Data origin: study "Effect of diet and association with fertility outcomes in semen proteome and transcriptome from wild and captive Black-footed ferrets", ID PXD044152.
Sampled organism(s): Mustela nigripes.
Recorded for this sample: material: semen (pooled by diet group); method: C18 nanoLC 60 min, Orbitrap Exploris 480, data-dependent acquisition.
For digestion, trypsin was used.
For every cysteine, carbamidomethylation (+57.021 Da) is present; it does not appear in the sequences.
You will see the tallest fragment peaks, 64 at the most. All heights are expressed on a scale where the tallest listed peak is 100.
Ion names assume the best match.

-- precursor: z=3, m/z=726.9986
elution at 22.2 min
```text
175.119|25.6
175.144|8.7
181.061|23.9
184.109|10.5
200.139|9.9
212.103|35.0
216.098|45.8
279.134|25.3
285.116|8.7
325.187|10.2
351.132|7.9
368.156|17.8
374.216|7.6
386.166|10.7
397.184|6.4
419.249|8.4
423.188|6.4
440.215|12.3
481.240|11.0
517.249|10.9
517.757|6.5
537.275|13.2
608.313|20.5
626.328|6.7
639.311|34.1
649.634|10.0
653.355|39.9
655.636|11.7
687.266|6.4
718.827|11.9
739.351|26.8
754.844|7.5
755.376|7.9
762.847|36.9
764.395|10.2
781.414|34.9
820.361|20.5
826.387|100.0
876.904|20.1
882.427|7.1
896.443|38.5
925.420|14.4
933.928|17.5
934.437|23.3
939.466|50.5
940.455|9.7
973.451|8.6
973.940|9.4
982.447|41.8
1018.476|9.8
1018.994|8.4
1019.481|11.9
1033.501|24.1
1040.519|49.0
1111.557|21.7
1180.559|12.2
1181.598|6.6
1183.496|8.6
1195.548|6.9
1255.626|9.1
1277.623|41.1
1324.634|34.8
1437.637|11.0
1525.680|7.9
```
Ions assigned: b2 = 216.098, y16++ = 982.447, y10 = 1277.623, y5 = 653.355, y7 = 896.443, y12++ = 762.847, int(PN) = 212.103, y6 = 781.414, y10++ = 639.311, y1 = 175.119, y8 = 1033.501, y15++ iso1 = 934.437, y13++ = 820.361, y14++ = 876.904, y15++ = 933.928, y15-NH3++ = 925.420, y7-NH3++ = 440.215, y9 = 1180.559, y8++ = 517.249, int(PN-CO) = 184.109, y6-NH3 = 764.395, int(PNL) = 325.187, y16-NH3++ = 973.940, y16-H2O++ = 973.451, y3 = 419.249
Proposed peptide: SQPNLDSCPFHDQPHLMR
Est. probability: 99%
Alternatives: none
Elemental formula: C92H139N29O29S2 | Monoisotopic mass: 2177.9735 Da | Bonds covered: 13 of 17 | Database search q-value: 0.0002 | Precursor neutral mass: 2177.974 Da | Stretches of unproven order: S1-Q2, S7-C8, P14-H15, L16-M17
Likely co-fragmented peptide: AGAGSATLSMAYAGAR [z=2] - y4 = 374.216, y5 = 537.275, y6 = 608.313, y7 = 739.351, y8 = 826.387, y9 = 939.466, y10 = 1040.519, y11 = 1111.557